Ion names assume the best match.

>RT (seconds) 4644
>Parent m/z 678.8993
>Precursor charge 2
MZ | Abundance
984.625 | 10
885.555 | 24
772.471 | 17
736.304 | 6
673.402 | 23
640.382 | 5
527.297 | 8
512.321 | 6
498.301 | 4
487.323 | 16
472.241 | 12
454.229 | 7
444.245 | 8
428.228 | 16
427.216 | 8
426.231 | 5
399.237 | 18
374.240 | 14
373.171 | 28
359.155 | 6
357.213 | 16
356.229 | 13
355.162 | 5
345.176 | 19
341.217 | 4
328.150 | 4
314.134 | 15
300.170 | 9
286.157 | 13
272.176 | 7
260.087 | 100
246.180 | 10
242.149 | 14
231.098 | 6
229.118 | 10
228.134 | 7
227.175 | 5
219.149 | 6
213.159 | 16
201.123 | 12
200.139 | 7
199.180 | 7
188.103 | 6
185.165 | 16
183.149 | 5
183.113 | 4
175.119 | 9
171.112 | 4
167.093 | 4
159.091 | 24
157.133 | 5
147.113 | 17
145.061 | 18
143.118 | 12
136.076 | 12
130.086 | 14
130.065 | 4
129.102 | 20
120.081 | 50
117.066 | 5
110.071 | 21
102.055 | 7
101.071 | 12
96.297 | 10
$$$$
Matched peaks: 147.11 is y1 +K; 246.18 is y2 +V; 374.24 is y3 +Q; 487.32 is y4 +L; 673.40 is y5 +W; 772.47 is y6 +V; 885.56 is y7 +L; 984.63 is y8 +V; 145.06 is b2 +SG; 260.09 is b3 +D; 373.17 is b4 +L; 472.24 is b5 +V; 129.10 is y1-H2O; 130.09 is y1-NH3; 356.23 is y3-H2O; 357.21 is y3-NH3; 355.16 is b4-H2O; 454.23 is b5-H2O; 117.07 is a2; 345.18 is a4; 444.25 is a5; 185.17 is int(LV-CO); 200.14 is int(QV-CO); 201.12 is int(DL-CO); 213.16 is int(LV); 228.13 is int(QV); 229.12 is int(DL); 242.15 is int(LQ); 272.18 is int(WL-CO); 286.16 is int(VW); 300.17 is int(WL); 341.22 is int(LQV); 399.24 is int(LVW); 428.23 is int(WLQ); 512.32 is int(LVWL); 527.30 is int(VWLQ); 101.07 is Q immonium; 159.09 is W immonium
Leading candidate: SGDLVLVWLQVK - secure
Chemical formula: C64H105N15O17
Source protein: Alpha-2-macroglobulin (yfhM, P76578)
Protein positions: 1526-1537
Species: Escherichia coli
Neutral mass: 1355.784 Da
Residues the ladder does not order: S1-G2

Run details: Sample organism: Escherichia coli. enzyme=trypsin. Instrument used: Q Exactive. Fragmentation used: HCD.